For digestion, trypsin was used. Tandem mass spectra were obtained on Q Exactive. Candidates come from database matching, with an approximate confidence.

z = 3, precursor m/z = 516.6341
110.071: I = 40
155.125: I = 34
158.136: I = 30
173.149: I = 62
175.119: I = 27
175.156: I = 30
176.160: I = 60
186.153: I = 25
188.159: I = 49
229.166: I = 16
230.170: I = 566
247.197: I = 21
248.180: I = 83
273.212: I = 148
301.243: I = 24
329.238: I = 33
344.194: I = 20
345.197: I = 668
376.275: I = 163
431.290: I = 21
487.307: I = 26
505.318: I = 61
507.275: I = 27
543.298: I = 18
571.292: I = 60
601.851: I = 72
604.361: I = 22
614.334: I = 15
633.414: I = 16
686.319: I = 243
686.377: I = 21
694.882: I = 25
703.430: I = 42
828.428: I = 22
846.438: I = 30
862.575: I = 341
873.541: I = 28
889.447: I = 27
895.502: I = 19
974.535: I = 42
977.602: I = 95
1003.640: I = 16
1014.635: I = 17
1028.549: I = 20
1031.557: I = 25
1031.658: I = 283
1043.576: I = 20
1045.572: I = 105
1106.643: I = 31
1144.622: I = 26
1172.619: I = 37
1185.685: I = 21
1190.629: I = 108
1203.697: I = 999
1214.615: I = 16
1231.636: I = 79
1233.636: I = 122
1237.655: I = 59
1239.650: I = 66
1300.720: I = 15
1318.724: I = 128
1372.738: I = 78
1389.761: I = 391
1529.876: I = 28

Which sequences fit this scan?
* (+229.16)-DPEDK(+229.16)EK(+229.16) | 0.99

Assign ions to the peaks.
whole tag 230.17
b1 345.20
y1 376.28
y2-H2O 487.31
y2 505.32
a3 543.30
b3 571.29
b4 686.32
internal PEDK(+229.16)E 828.43
y3 862.58
y4 977.60
b5 1043.58
y5 1106.64
a6 1144.62
b6 1172.62
y6-H2O 1185.69
y6 1203.70

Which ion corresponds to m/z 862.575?
The signal at m/z 862.575 corresponds to y3, namely the last 3 residues (KEK), charge 1+.

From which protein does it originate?
Threonine--tRNA ligase (thrS, P67584), residues 426 to 432.